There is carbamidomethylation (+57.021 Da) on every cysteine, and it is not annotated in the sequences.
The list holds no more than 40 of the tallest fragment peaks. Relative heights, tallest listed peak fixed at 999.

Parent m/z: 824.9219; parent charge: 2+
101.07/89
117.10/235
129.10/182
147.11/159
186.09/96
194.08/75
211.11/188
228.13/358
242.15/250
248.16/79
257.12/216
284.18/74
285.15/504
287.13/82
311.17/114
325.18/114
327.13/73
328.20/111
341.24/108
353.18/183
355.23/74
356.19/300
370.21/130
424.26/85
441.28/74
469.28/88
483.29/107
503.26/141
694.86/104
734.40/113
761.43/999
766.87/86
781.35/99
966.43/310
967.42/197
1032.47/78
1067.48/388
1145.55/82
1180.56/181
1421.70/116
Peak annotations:
mz,ion
147.11,y1
248.16,y2
781.35,y7
966.43,y9
1067.48,y10
1180.56,y11
1421.70,y14
228.13,b2
285.15,b3
356.19,b4
469.28,b5
129.10,y1-H2O
766.87,y15-NH3++
211.11,b2-NH3
328.20,a4
441.28,a5
186.09,QG internal
242.15,GAI internal
257.12,QGA internal
287.13,TGQ internal
355.23,GAIL internal
370.21,QGAI internal
101.07,Q immonium
Peptide call: VQGAILTGQSTSEETK - 99%
Modified residues: none | Formula: C68H117N19O28 | Explained intensity: 59% | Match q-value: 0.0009 | Protein match: non-chaperonin molecular chaperone ATPase (DASC09_016830, A0AAV5QHV0) | Neutral mass: 1647.829 Da

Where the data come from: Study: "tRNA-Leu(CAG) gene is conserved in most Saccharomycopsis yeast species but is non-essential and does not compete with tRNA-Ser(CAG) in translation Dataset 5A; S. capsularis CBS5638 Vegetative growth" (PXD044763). Material from Saccharomycopsis capsularis was analysed. Sample details: strain: CBS5638; material: cells; time: 3 days (vegetative growth); medium: YPD agar. Protease used: trypsin. Mass spectrometer: Q Exactive. Fragmentation method: HCD.